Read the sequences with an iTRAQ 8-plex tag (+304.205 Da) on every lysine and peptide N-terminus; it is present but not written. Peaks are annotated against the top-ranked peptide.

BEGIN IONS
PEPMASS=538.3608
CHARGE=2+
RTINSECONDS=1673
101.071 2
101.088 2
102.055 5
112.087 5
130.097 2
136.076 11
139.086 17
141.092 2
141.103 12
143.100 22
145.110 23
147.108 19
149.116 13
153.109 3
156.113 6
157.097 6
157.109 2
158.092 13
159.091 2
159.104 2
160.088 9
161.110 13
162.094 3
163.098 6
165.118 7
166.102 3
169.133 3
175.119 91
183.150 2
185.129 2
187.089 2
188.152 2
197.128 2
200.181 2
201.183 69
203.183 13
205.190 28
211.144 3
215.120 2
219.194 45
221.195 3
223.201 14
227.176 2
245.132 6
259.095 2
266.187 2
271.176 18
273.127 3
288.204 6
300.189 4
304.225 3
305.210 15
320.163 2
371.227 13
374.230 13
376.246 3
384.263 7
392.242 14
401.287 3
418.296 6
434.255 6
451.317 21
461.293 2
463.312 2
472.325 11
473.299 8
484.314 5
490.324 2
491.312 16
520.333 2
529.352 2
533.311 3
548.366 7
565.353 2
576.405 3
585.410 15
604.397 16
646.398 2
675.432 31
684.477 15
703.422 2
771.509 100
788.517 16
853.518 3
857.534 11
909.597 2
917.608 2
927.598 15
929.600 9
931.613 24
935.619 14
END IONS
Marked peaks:
112.087: imm(R-NH3)
157.109: y1-H2O
158.092: y1-NH3
175.119: y1
271.176: y2-NH3
288.204: y2
305.210: tag ion
384.263: y3-NH3
392.242: b1
401.287: y3
463.312: a2
472.325: y4
473.299: b2-H2O
491.312: b2
529.352: prec-H2O(2+)
576.405: a3
585.410: y5
604.397: b3
675.432: b4
684.477: y6
788.517: b5
ID: SVIALLR
Reliability: 0.99
Other possibilities: -
Matched intensity: 31%
Backbone bonds with an ion: 6 of 6
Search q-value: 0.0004
Observed mass: 1074.707 Da
Order not fixed by the main ion series: none

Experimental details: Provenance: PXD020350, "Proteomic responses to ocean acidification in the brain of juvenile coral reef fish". Taxonomy: Acanthochromis polyacanthus. Recorded for this sample: material: whole brain; time: juvenile, 5 weeks old; extract: protein, tryptic peptides, SCX fractionated; mixed channels: control and elevated CO2 (short-term, long-term, inter-generational) for sensitive and tolerant parental phenotypes. Proteins were proteolysed with trypsin. Instrument: Q Exactive HF.